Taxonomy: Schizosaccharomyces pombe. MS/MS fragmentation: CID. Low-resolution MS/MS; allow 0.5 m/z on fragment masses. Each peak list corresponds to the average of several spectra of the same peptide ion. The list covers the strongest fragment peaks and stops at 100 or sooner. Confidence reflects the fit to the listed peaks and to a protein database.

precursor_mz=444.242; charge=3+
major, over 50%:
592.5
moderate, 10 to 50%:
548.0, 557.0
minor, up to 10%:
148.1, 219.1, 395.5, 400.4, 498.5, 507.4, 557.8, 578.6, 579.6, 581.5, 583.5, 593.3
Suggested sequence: GHTSIFRLTVAE
Reliability: high, 90%
Modifications: none | Molecular formula: C59H95N17O18 | Theoretical neutral mass: 1329.7041 Da | Bond coverage: 3 of 11 | Protein's organism: Schizosaccharomyces pombe | Order not fixed by the main ion series: G1-T9
Matched peaks: 148.1 [y1] | 219.1 [y2] | 507.4 [b9^2+] | 548.0 [b10-18^2+] | 557.0 [b10^2+] | 583.5 [b11-18^2+] | 592.5 [b11^2+]